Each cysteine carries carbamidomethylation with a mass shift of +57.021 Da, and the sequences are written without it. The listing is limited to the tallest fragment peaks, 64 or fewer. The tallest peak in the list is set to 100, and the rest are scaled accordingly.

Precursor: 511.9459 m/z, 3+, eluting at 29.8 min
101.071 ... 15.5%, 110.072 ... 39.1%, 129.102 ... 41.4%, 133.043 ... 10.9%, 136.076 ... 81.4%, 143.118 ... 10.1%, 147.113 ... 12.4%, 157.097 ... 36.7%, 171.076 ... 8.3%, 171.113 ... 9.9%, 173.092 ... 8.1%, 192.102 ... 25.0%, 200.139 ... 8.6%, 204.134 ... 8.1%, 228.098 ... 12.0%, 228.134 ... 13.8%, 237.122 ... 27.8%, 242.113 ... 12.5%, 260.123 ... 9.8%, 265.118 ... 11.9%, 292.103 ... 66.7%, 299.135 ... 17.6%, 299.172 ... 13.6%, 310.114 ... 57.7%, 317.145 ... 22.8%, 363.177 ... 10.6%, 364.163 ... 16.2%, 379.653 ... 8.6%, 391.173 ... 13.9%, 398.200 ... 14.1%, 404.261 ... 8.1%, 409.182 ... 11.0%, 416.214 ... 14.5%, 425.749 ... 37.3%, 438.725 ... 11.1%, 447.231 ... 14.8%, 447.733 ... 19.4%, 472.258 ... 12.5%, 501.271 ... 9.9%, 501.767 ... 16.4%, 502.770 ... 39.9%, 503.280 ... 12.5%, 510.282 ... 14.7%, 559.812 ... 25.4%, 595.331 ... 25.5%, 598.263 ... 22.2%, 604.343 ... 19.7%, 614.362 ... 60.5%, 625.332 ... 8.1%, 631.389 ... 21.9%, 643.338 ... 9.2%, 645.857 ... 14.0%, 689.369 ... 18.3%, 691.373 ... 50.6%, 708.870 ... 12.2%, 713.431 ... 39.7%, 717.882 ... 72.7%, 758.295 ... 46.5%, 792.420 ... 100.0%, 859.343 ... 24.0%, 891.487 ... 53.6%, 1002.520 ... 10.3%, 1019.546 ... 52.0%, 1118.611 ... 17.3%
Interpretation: VGSTAVQVTSAERTK
Probability: 0.99
Modified residues: none; Formula: C63H112N20O24; Precursor error: +0.0 ppm; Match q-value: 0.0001; Protein match: Neurofibromin (NF1, P21359); Organism: Homo sapiens; Order not fixed by the main ion series: A11-E12, R13-T14
Assignments:
147.11,y1
404.26,y3
604.34,y5
691.37,y6
792.42,y7
891.49,y8
1019.55,y9
510.28,y9²⁺
1118.61,y10
559.81,y10²⁺
595.33,y11²⁺
645.86,y12²⁺
689.37,y13²⁺
717.88,y14²⁺
157.10,b2
416.21,b5
643.34,b7
1002.52,y9-NH3
501.27,y9-H2O²⁺
501.77,y9-NH3²⁺
708.87,y14-H2O²⁺
398.20,b5-H2O
625.33,b7-H2O
129.10,a2
143.12,AV-CO internal
171.11,AV internal
173.09,TA internal
200.14,VQ-CO internal
228.13,VQ internal
242.11,STA-H2O internal
260.12,STA internal
299.17,AVQ internal
317.15,GSTA internal
101.07,imm Q

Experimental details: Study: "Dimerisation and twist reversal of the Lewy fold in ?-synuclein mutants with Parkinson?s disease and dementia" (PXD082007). Taxon: Homo sapiens. The sample: material: brain; extract: sarkosyl-insoluble fraction; method: label-free LC-MS/MS, Q Exactive Plus. The proteins were cleaved with trypsin. Fragmentation was carried out by HCD.